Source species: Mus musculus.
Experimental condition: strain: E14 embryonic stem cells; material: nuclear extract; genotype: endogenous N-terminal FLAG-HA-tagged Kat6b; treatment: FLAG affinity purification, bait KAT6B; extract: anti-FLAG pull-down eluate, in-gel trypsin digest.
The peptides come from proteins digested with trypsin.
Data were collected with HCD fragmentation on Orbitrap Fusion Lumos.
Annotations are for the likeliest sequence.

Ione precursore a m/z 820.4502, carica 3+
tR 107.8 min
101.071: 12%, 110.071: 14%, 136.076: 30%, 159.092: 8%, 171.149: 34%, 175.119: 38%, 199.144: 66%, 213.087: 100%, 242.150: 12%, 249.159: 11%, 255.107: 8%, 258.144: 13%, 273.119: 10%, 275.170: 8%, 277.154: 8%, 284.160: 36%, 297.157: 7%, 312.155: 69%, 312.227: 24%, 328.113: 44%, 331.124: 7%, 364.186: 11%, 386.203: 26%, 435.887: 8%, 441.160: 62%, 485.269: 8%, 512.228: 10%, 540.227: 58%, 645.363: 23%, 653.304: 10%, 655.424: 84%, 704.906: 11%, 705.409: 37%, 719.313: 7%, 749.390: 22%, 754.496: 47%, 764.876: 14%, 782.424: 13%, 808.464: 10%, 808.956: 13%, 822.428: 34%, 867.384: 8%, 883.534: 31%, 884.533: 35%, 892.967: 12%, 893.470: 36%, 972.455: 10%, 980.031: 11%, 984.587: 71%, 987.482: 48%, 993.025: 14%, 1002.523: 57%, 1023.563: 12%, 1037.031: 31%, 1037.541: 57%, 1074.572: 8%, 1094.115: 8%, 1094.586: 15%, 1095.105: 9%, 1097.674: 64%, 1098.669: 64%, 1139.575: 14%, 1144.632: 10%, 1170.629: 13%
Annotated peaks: 199.144 is b2, 175.119 is y1, 171.149 is a2, 136.076 is immonium Y, 312.227 is b3, 645.363 is y6, 993.025 is y19^2, 110.071 is immonium H, 782.424 is y7, 1170.629 is y10, 1023.563 is y9, 892.967 is y17^2, 101.071 is immonium Q, 1074.572 is y20^2
ID: VVLYSLGSAQSALFLQHGLATQR
Estimated confidence: 0.90
Mods: none
Order not fixed by the main ion series: S5-L6, G7-L13, L15-Q16, G18-Q22